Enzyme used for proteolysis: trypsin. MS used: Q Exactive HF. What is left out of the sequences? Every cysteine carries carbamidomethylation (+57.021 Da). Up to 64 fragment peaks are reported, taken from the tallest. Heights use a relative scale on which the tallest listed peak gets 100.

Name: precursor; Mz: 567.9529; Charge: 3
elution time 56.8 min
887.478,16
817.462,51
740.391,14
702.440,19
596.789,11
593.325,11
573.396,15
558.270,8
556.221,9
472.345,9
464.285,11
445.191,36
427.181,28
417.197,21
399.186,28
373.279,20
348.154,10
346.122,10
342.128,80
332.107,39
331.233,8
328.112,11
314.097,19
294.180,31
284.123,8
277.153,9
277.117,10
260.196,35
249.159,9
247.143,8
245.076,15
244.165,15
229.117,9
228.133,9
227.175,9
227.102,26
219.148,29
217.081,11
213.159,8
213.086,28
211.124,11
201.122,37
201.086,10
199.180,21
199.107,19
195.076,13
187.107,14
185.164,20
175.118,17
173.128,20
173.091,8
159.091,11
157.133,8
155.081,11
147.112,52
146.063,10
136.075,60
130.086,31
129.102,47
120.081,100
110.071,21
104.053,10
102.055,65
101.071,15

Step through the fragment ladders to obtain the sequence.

The precursor has m/z 567.9529 and charge 3+, which gives a neutral mass of 1700.837 Da.

Here is the y series, read from the C-terminus and starting from water plus a proton (19.018):
y1 147.112: +128.094 = K
y2 260.196: +113.084 = L/I
y3 373.279: +113.083 = L/I
y4 472.345: +99.066 = V
y5 573.396: +101.051 = T
y6 702.440: +129.044 = E
y7 817.462: +115.022 = D
Last y ion to MH+: 884.38 = an open gap

b-ion ladder, read starting at the N-terminus, from a single proton (1.007):
b2 217.081: +216.074 = maybe D + T, or E + S; order not shown
b3 332.107: +115.026 = D
b4 445.191: +113.084 = L/I

From b 445.191, y 817.462 and the neutral mass: 440.20 = an open gap

Putting the steps together: (216.074 Da)DL(440.20 Da)DETVLLK. This is not a full sequence. L = Leu or Ile.

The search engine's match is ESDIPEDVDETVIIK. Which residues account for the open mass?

216.074 Da is ES, whose residues add up to 216.075.
440.20 Da is PEDV, whose residues add up to 440.191.
The peptide's calculated mass is 1700.836 Da.

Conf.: confident
Annotation: 102.06 = a1, 129.10 = y1-H2O, 130.09 = y1-NH3, 147.11 = y1, 217.08 = b2, 260.20 = y2, 314.10 = b3-H2O, 328.11 = DET-H2O internal, 332.11 = b3, 342.13 = PED internal, 346.12 = DET internal, 373.28 = y3, 417.20 = a4, 427.18 = b4-H2O, 445.19 = b4, 472.35 = y4, 556.22 = PEDVD internal, 573.40 = y5, 702.44 = y6, 817.46 = y7